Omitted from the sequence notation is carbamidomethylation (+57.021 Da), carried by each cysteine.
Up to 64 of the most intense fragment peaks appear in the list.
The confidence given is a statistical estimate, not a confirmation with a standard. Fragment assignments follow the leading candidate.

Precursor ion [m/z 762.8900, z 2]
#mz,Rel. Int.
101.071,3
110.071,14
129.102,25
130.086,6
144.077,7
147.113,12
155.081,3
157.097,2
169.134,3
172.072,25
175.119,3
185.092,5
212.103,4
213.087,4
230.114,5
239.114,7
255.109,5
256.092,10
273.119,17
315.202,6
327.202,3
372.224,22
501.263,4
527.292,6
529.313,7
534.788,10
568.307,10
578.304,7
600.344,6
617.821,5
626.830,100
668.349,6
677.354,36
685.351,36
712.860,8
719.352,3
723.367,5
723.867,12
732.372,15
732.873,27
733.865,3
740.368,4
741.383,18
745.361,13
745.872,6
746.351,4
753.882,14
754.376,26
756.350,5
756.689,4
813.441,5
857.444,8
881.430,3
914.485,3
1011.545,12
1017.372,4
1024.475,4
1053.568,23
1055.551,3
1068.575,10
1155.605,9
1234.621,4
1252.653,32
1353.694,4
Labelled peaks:
101.071: Imm-Q
129.102: y1-H2O
130.086: y1-NH3
144.077: a1
147.113: y1
155.081: internal GP
157.097: internal PS-CO
172.072: b1
185.092: internal PS
255.109: b2-H2O
256.092: b2-NH3
273.119: b2
315.202: y3
327.202: internal PTK
372.224: y4
501.263: y5
534.788: y11^2
568.307: internal PSGPTK
578.304: y12^2
617.821: y13-H2O^2
626.830: y13^2
668.349: y14-H2O^2
677.354: y14^2
685.351: y7
753.882: precursor-H2O^2
754.376: precursor-NH3^2
813.441: y8
914.485: y9
1011.545: y10
1068.575: y11
1155.605: y12
1252.653: y13
1353.694: y14
Candidates, best first: {"[Carbamyl]-QTPSGPTKPSEGPAK": "confident"}
Modified residues: carbamylation on the N-terminus
Explained intensity: 67%
Bonds covered: 12 of 14
Species: Homo sapiens
Neutral mass: 1523.765 Da
Order not fixed by the main ion series: P9-S10, P13-A14

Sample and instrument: Sample species: Homo sapiens. Experimental condition: material: cell line; strain: KURAMOCHI. Proteins were proteolysed with trypsin. Tandem mass spectra were obtained by HCD.